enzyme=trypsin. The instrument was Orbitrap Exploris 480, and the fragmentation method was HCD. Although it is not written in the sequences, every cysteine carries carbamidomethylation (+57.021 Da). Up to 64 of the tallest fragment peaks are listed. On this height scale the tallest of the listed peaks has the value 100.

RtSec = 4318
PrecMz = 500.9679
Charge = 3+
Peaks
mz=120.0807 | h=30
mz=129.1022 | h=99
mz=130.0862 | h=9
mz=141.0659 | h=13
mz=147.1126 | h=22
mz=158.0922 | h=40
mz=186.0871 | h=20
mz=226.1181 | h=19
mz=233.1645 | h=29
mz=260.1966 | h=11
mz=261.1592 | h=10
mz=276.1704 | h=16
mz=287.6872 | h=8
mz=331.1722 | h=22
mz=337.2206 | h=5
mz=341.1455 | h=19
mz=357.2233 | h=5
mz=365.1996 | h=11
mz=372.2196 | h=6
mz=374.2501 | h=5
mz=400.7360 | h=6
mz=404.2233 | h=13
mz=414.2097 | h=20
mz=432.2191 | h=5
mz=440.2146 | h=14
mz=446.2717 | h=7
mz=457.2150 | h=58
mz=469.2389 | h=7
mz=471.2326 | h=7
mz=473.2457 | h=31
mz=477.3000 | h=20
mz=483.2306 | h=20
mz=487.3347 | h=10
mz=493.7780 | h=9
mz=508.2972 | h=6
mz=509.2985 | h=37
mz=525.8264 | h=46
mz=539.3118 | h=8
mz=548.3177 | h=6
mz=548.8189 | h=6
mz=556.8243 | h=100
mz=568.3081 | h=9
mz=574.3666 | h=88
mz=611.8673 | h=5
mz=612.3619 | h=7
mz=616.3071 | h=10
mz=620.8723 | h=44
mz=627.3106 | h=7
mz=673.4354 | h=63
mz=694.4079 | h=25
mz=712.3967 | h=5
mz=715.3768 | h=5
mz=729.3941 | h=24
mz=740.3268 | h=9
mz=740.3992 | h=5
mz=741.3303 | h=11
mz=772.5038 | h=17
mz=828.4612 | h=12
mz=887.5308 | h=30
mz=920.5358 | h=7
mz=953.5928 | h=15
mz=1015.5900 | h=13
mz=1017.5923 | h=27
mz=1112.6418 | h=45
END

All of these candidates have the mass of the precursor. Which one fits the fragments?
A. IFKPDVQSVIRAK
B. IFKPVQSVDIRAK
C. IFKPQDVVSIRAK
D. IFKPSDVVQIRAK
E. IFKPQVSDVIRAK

Final answer: C, IFKPQDVVSIRAK.

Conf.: 0.99
Peak identities:
| m/z | ion |
|---|---|
| 120.0807 | imm F |
| 129.1022 | y1-H2O |
| 130.0862 | y1-NH3 |
| 147.1126 | y1 |
| 226.1181 | PQ internal |
| 233.1645 | a2 |
| 261.1592 | b2 |
| 276.1704 | FK internal |
| 287.6872 | y5 2+ |
| 337.2206 | y6 2+ |
| 341.1455 | PQD internal |
| 357.2233 | y3-NH3 |
| 365.1996 | b6 2+ |
| 374.2501 | y3 |
| 440.2146 | PQDV internal |
| 469.2389 | KPQD internal |
| 487.3347 | y4 |
| 508.2972 | y9 2+ |
| 556.8243 | y10 2+ |
| 574.3666 | y5 |
| 611.8673 | y11-H2O 2+ |
| 612.3619 | y11-NH3 2+ |
| 620.8723 | y11 2+ |
| 673.4354 | y6 |
| 694.4079 | y12 2+ |
| 729.3941 | b6 |
| 772.5038 | y7 |
| 828.4612 | b7 |
| 887.5308 | y8 |
| 1015.5900 | y9 |
| 1112.6418 | y10 |